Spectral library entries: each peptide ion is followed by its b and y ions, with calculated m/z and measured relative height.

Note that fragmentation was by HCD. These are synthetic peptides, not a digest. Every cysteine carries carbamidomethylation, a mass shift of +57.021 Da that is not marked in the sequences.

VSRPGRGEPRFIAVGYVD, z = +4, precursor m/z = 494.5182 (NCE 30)
134.045=0.234 y1
187.108=0.004 b2
233.113=0.054 y2
343.209=0.008 b3
420.228=0.037 b8++
475.269=0.034 b13+++
508.292=0.043 b14+++
527.299=0.582 b15+++
581.653=1.000 b16+++
614.676=0.161 b17+++
625.999=0.018 y17+++
712.399=0.011 b13++
761.934=0.006 b14++
790.444=0.223 b15++
871.976=0.136 b16++

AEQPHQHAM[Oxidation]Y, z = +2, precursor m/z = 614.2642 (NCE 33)
182.081=0.061 y1
201.087=0.397 b2
329.117=0.126 y2
329.146=0.179 b3
400.154=0.070 y3
414.691=0.164 b7++
450.195=0.380 y7++
450.210=0.380 b8++
523.727=0.176 b9++
537.213=0.218 y4
665.271=0.107 y5
691.316=0.086 b6
802.330=0.130 y6
828.375=0.107 b7
899.383=1.000 y7

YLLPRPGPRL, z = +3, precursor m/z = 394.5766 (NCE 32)
132.102=0.110 y1
277.155=0.069 b2
348.219=0.021 y6++
396.746=0.857 y7++
453.288=1.000 y8++
509.830=0.507 y9++
539.330=0.259 y5
792.484=0.020 y7

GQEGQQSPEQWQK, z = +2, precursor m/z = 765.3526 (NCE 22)
147.113=0.214 y1
186.087=0.299 b2
275.171=0.212 y2
315.130=0.269 b3
372.151=0.059 b4
461.251=0.300 y3
500.210=0.212 b5
515.751=0.008 y8++
579.781=0.051 y9++
589.309=0.141 y4
608.291=0.074 y10++
628.269=0.358 b6
672.813=0.544 y11++
715.301=0.383 b7
718.352=0.028 y5
736.842=0.037 y12++
812.353=0.012 b8
815.405=1.000 y6
902.437=0.958 y7
941.396=0.084 b9
1030.495=0.440 y8
1069.454=0.159 b10
1158.554=0.100 y9
1215.575=0.404 y10
1255.534=0.136 b11
1344.618=0.206 y11
1383.592=0.183 b12

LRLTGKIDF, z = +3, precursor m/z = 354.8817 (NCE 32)
166.086=0.750 y1
242.666=0.078 b4++
270.192=1.000 b2
281.113=0.170 y2
383.277=0.276 b3
449.279=0.142 b8++
541.346=0.226 b5
579.314=0.203 y5
669.441=0.419 b6

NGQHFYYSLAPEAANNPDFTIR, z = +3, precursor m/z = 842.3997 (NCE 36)
175.119=0.317 y1
288.203=0.094 y2
374.703=0.111 y6++
389.251=0.160 y3
437.189=0.275 b4
536.319=0.861 y4
584.258=0.407 b5
651.346=0.117 y5
747.321=0.380 b6
748.399=1.000 y6
862.442=0.360 y7
910.384=0.213 b7
976.485=0.465 y8
997.416=0.376 b8
1047.522=0.435 y9
1110.500=0.089 b9
1118.559=0.433 y10
1181.537=0.247 b10
1247.601=0.234 y11
1344.654=0.505 y12

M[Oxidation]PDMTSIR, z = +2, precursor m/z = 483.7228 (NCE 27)
175.119=0.593 y1
245.095=0.252 b2
288.203=0.255 y2
375.235=0.930 y3
410.205=0.707 y7++
476.283=0.776 y4
607.323=0.486 y5
722.350=0.695 y6
819.403=1.000 y7

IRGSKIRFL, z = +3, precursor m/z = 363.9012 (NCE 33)
132.102=0.090 y1
270.192=0.243 b2
271.674=0.025 b5++
279.170=0.076 y2
327.214=0.085 b3
328.216=0.062 b6++
406.267=0.164 b7++
414.246=0.320 b4
435.271=1.000 y3
488.806=0.397 y8++
542.341=0.378 b5
548.355=0.975 y4
655.425=0.042 b6
676.450=0.063 y5

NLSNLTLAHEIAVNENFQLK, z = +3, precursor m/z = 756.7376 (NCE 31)
147.113=0.216 y1
228.134=1.000 b2
260.197=0.271 y2
268.166=0.034 y4++
315.166=0.282 b3
325.187=0.031 y5++
388.255=0.149 y3
429.209=0.041 b4
535.324=0.176 y4
542.293=0.068 b5
547.285=0.046 b10++
588.325=0.023 y10++
643.341=0.047 b6
649.367=0.240 y5
721.375=0.310 y12++
756.425=0.392 b7
756.894=0.282 y13++
778.409=0.187 y6
810.423=0.057 b15++
813.436=0.128 y14++
863.960=0.268 y15++
867.444=0.123 b16++
892.452=0.544 y7
920.502=0.136 y16++
964.521=0.040 b9
977.523=0.204 y17++
991.521=0.195 y8
1021.039=0.825 y18++
1062.558=0.587 y9
1093.564=0.061 b10
1175.642=0.336 y10
1277.685=0.069 b12
1304.684=0.267 y11
1441.743=0.246 y12
1512.781=0.118 y13
1625.865=0.045 y14

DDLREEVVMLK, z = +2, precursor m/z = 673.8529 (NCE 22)
147.113=0.085 y1
260.197=0.083 y2
391.237=0.049 y3
478.738=0.019 b8++
490.306=0.009 y4
544.258=0.044 b9++
558.826=1.000 y9++
589.374=0.009 y5
600.800=0.016 b10++
616.339=0.139 y10++
758.332=0.014 b6
857.400=0.024 b7
956.468=0.076 b8
1087.509=0.106 b9
1200.593=0.086 b10

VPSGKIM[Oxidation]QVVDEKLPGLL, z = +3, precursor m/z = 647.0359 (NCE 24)
132.102=0.423 y1
197.128=0.395 b2
245.186=0.087 y2
284.160=0.048 b3
302.207=0.018 y3
341.182=0.013 b4
365.202=0.018 b7++
399.260=0.827 y4
429.231=0.484 b8++
469.277=0.017 b5
478.765=0.979 b9++
492.292=0.068 y9++
512.344=0.110 y5
528.299=0.390 b10++
541.826=0.017 y10++
582.361=0.040 b6
585.813=0.139 b11++
605.856=0.030 y11++
640.439=0.097 y6
650.334=0.045 b12++
679.373=0.020 y12++
714.382=0.078 b13++
729.396=0.042 b7
769.482=0.166 y7
770.924=0.347 b14++
819.450=0.026 b15++
828.474=0.139 y15++
847.961=0.087 b16++
857.455=0.102 b8
871.990=1.000 y16++
884.509=0.585 y8
904.503=0.322 b17++
920.516=0.698 y17++
956.523=0.107 b9
983.577=0.505 y9
1082.646=0.047 y10